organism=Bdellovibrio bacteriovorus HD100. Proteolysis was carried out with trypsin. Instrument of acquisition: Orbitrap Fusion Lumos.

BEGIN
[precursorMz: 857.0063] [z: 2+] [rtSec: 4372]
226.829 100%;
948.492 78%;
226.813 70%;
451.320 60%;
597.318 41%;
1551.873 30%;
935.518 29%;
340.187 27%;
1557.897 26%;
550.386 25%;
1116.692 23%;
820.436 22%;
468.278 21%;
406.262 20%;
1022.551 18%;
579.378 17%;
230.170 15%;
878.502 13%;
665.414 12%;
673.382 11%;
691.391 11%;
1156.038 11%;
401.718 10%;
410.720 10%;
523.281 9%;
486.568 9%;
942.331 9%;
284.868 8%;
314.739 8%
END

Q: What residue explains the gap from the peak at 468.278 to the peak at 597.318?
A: Here the gap is 129.040, a match for glutamate (E) with its residue mass of 129.043.

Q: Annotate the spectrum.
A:
451.320  y1 +K(+304.21)
550.386  y2 +V
665.414  y3 +D
1116.692  y7
468.278  b1 +(+304.21)-Y
597.318  b2 +E
935.518  b5 +PIQ
340.187  EPI internal

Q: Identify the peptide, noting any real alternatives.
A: (+304.21)-YEPIQIDVK(+304.21), probability 99%